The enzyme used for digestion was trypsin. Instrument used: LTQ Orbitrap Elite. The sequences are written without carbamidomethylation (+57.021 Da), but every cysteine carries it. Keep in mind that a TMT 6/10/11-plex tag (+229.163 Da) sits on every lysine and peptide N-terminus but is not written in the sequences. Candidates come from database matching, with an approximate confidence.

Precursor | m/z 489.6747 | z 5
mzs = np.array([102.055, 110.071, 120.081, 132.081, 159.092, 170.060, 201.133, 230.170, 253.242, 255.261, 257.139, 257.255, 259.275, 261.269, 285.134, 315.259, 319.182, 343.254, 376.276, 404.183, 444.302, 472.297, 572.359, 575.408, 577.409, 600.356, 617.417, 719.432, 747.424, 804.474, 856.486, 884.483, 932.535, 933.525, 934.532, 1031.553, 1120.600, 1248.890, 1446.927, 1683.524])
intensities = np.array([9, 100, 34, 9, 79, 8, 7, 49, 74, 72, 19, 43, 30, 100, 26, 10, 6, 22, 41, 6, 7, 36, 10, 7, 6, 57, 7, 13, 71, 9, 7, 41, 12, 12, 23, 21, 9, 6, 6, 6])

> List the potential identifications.
LEQFHFHWGANDKK
Match probability: 99%

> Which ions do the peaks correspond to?
imm(H) 110.071 | imm(W) 159.092 | b(4) 747.424 | b(3) 600.356 | whole tag 230.170 | b(5) 884.483 | y(1) 376.276 | b(2) 472.297 | imm(F) 120.081 | FH internal 285.134 | b(1) 343.254 | b(6) 1031.553 | FH-CO internal 257.139 | a(4) 719.432 | a(1) 315.259 | a(3) 572.359 | imm(E) 102.055 | a(5) 856.486 | a(2) 444.302

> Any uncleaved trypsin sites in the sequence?
Yes: after K13 (1 in all).

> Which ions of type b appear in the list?
b1, b2, b3, b4, b5 and b6.

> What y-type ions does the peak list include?
y1.